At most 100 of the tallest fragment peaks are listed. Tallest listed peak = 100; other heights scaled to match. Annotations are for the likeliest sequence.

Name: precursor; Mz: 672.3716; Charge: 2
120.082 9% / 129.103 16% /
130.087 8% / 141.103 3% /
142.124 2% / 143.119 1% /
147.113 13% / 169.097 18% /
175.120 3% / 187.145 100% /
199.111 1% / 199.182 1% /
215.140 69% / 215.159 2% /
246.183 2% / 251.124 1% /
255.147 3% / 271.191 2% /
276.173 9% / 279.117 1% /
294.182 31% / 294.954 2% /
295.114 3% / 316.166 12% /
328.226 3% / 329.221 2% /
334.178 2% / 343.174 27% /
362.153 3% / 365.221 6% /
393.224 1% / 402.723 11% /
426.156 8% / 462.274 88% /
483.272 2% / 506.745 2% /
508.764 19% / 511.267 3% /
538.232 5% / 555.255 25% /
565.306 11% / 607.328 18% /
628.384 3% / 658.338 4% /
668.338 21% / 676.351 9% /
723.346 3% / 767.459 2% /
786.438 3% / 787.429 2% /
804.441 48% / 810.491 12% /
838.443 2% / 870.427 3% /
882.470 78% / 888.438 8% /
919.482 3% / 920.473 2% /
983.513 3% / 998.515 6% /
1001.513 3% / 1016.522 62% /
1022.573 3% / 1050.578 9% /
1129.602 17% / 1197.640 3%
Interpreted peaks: y1 +K = 147.113; y2 +F = 294.182; y3 +A = 365.221; y4 +P = 462.274; y7 +ARD = 804.441; y7++ = 402.723; y9 +PD = 1016.522; y9++ = 508.764; y10 +L = 1129.602; y10++ = 565.306; b2 +TI = 215.140; b3 +L = 328.226; b8 = 882.470; b11 +PAF = 1197.640; y1-H2O = 129.103; y1-NH3 = 130.087; y2-H2O = 276.173; y9-H2O = 998.515; a2 = 187.145; int(PA-CO) = 141.103; int(PA) = 169.097; int(PAF) = 316.166; int(DAR) = 343.174; int(PDARD) = 555.255; F immonium = 120.082
Interpretation: TILPDARDPAFK [99%]
Chemical formula: C61H98N16O18
Monoisotopic mass: 1342.7245 Da
Mass error: +3.1 ppm
Explained intensity: 81%
Cleavages seen: 7 of 11
From protein: Lysosome-associated membrane glycoprotein 1 (LAMP1, P11279)
Species: Homo sapiens

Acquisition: Origin (species): Homo sapiens. The experiment used HCD for fragmentation.